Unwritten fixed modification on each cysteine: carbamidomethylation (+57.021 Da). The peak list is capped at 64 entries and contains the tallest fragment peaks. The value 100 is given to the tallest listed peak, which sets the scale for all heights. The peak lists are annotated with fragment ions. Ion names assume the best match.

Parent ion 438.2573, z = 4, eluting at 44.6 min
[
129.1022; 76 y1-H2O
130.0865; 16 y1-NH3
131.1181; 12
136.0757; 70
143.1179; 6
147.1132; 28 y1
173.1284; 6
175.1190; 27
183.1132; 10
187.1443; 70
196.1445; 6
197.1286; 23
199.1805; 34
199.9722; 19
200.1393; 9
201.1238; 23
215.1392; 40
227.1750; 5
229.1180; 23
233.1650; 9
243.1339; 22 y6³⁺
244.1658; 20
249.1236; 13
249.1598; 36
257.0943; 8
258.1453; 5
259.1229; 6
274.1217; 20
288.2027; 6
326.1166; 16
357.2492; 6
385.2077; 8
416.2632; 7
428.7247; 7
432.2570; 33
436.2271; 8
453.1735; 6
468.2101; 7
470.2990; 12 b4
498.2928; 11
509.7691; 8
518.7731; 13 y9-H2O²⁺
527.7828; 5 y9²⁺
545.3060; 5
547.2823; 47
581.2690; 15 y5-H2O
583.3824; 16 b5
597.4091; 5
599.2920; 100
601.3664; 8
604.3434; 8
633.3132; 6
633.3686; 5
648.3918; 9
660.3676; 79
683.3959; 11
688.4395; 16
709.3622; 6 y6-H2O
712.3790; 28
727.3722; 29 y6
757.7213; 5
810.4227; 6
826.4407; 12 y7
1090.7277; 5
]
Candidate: LKVEILEVVKEEGHK, 90%
PTMs: none
Molecular formula: C79H136N20O24
Theoretical neutral mass: 1749.0036 Da
Error: -2.0 ppm
Explained intensity: 21%
Cleavages seen: 6 of 14
Source protein: Electron transfer flavoprotein subunit alpha (etfA, A0A0B7GWC8)
Residues: 193-207
Residues whose order the peaks leave open: L1-E4, E7-V8, K10-H14

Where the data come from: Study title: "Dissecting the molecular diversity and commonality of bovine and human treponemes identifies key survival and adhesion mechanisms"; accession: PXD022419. Conditions of this sample: organism: Treponema phagedenis; material: cell pellet. Proteins were subjected to digestion with trypsin. MS/MS acquired on Q Exactive.